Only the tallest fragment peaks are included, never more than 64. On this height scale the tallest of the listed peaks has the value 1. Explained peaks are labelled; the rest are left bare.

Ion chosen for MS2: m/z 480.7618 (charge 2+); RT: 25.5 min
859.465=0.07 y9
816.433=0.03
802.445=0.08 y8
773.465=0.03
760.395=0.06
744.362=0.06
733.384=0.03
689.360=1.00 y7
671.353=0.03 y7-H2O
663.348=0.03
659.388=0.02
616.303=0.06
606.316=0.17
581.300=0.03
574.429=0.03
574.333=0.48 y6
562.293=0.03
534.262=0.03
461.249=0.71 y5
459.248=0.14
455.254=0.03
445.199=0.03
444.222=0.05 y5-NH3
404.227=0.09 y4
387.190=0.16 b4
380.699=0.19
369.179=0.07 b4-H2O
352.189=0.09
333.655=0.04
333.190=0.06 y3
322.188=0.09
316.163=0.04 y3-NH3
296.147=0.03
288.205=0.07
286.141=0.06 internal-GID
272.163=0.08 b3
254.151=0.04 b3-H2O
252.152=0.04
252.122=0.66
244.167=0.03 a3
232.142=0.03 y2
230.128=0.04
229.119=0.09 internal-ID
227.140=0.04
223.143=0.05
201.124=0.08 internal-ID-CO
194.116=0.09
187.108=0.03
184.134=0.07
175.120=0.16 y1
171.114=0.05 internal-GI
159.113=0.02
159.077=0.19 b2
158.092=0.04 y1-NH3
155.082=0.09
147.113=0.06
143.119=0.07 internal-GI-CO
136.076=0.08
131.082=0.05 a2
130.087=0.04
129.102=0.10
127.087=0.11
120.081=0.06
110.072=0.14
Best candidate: TGIDLGATGR, strong
Mods: none | Molecular formula: C39H69N13O15 | Calculated monoisotopic mass: 959.5036 Da | Explained intensity: 56% | Bond coverage: 9 of 9 | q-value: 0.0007 | Protein match: Caper, isoform A (Caper, Q9VM49) | Residues: 430-439 | Order not shown by the fragments: none

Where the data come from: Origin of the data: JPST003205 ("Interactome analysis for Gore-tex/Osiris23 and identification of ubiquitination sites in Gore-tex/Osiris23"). Species of origin: Drosophila melanogaster. Sample conditions: strain: Schneider 2 (S2) cells; material: cultured cells; medium: Sf-900II serum-free medium. The digest was prepared with trypsin.